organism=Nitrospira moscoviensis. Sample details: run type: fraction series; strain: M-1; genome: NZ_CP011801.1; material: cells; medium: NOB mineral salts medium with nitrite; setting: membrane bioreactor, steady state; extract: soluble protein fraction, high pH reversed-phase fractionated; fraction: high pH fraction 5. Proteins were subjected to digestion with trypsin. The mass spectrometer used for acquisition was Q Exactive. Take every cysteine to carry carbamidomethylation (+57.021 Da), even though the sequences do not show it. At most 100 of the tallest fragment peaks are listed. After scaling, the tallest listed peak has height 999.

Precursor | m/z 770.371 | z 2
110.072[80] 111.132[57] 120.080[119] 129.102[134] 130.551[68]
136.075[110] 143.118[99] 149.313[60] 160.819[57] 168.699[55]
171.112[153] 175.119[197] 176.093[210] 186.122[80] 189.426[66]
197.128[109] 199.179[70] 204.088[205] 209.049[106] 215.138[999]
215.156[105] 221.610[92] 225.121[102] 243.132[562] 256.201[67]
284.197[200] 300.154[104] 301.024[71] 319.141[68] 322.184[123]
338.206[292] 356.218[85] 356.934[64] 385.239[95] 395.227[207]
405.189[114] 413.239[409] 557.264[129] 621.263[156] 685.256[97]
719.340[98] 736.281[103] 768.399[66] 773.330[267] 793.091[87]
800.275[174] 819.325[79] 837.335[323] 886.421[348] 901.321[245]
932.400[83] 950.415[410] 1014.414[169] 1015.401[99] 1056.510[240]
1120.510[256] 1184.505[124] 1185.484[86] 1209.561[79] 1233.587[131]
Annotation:
175.119 → y1 +R
685.256 → y5
800.275 → y6 +D
901.321 → y7 +T
1014.414 → y8 +L
1184.505 → y10 +GI
243.132 → b2 +EI
356.218 → b3 +I
413.239 → b4 +G
405.189 → y3-CH4SO
621.263 → y5-CH4SO
837.335 → y7-CH4SO
950.415 → y8-CH4SO
225.121 → b2-H2O
338.206 → b3-H2O
395.227 → b4-H2O
215.138 → a2
385.239 → a4
284.197 → internal IIG
Top candidate: EIIGILTDTDM[Oxidation]M[Oxidation]R - almost certain, 99%
Molecular formula: C63H110N16O24S2
Calculated mass: 1538.7320 Da
Intensity explained: 51%
Cleavages seen: 8 of 12
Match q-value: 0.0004
Species: Nitrospira moscoviensis
Measured neutral mass: 1538.727 Da